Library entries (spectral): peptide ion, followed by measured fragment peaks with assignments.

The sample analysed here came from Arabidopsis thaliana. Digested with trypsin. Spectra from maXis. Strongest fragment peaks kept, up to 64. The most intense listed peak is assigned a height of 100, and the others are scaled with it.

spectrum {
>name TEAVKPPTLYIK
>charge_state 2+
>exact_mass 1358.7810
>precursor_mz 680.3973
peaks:
203.101 = 5 a2
226.118 = 5
231.099 = 14 b2
254.153 = 8
260.196 = 5 y2
277.117 = 6
279.099 = 5
298.139 = 8
299.171 = 6
300.151 = 6
302.135 = 48 b3
316.154 = 6
332.161 = 8
342.171 = 6
372.224 = 8
373.204 = 13
401.205 = 10 b4
402.248 = 7
404.217 = 5 b8-17^2
416.237 = 5
418.230 = 11
423.258 = 9 y3
427.216 = 7
431.227 = 7
443.198 = 5
472.226 = 5
482.228 = 6
504.229 = 5
514.252 = 5
517.259 = 5
530.259 = 5
543.305 = 10
556.293 = 6
565.350 = 5 y10^2
572.306 = 12 int PPTLY
588.323 = 7
604.308 = 8
609.824 = 7
626.809 = 5
629.330 = 8
641.303 = 6
647.335 = 5
663.321 = 5
677.352 = 16
678.415 = 12
684.404 = 19
685.388 = 13 int PPTLYI
701.410 = 5
732.359 = 18
734.441 = 11 y6
739.370 = 5
757.361 = 6
821.398 = 5
831.498 = 100 y7
845.447 = 21
917.472 = 7
937.541 = 8 b9
959.594 = 25 y8
973.514 = 14
1058.657 = 6 y9
1100.608 = 8 b10
1129.698 = 6 y10
1146.593 = 6
1213.682 = 7 b11
}
P(correct): 99%

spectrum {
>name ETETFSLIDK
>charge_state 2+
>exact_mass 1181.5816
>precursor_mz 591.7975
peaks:
203.102 = 35 a2
211.108 = 31
213.087 = 28 b2-18
227.175 = 86
228.133 = 27
231.097 = 38 b2
233.142 = 25
243.135 = 34
244.092 = 22
261.123 = 32
262.137 = 68 y2
267.136 = 29
274.122 = 23
284.151 = 37
286.138 = 21
306.144 = 50
310.210 = 39
312.155 = 25
315.166 = 22
318.144 = 32
324.118 = 38
328.226 = 36
330.183 = 36
332.161 = 60
333.193 = 32
335.120 = 26
342.146 = 28
342.202 = 26 int LID
349.166 = 46
358.152 = 27
368.179 = 40
375.225 = 57 y3
376.149 = 26
400.207 = 22
420.223 = 34
425.164 = 33
429.176 = 67
431.233 = 36
434.205 = 23
440.222 = 22
443.176 = 50 b4-18
445.248 = 23
463.183 = 25
488.305 = 36 y4
524.326 = 22
534.288 = 24
535.258 = 37
558.331 = 24
571.294 = 30
572.235 = 23
574.336 = 26
575.338 = 100 y5
589.372 = 25
601.388 = 25
658.425 = 35
714.484 = 23
722.405 = 75 y6
795.369 = 96
823.463 = 29 y7
824.446 = 39
845.491 = 33
873.501 = 22
934.485 = 22 y8-18
952.502 = 27 y8
}
P(correct): 99%

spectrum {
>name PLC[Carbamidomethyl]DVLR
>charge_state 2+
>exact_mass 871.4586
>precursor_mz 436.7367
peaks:
199.109 = 7
211.141 = 9 b2
213.159 = 8
215.103 = 4
225.117 = 7
227.138 = 4
229.155 = 7
230.059 = 18
233.163 = 16
246.126 = 6
255.147 = 21
257.092 = 5
257.153 = 7
261.158 = 17
263.137 = 4
271.120 = 5
271.175 = 34 y2-17
274.121 = 10
276.065 = 45
280.169 = 9
288.203 = 17 y2
298.148 = 4
304.179 = 6
305.157 = 6
322.173 = 11
325.186 = 4
338.110 = 6
341.184 = 7
347.138 = 15
365.697 = 7
368.229 = 4
370.248 = 6 y3-17
371.135 = 5
371.236 = 8
375.132 = 47 int C[Carbamidomethyl]DV
377.130 = 7
383.688 = 8
387.272 = 80 y3
389.151 = 59 int LC[Carbamidomethyl]D
401.214 = 19
416.126 = 4
423.197 = 4
460.223 = 17
472.287 = 17
486.206 = 9 b4
486.306 = 6
488.216 = 13 int LC[Carbamidomethyl]DV
500.277 = 9
502.294 = 23 y4
548.292 = 10
565.307 = 14
572.351 = 4
599.415 = 5
613.365 = 16
628.391 = 7
633.375 = 6
645.300 = 10 y5-17
662.331 = 100 y5
672.404 = 4
678.393 = 13
757.403 = 5 y6-18
760.845 = 5
761.436 = 14
775.411 = 70 y6
}
P(correct): 98%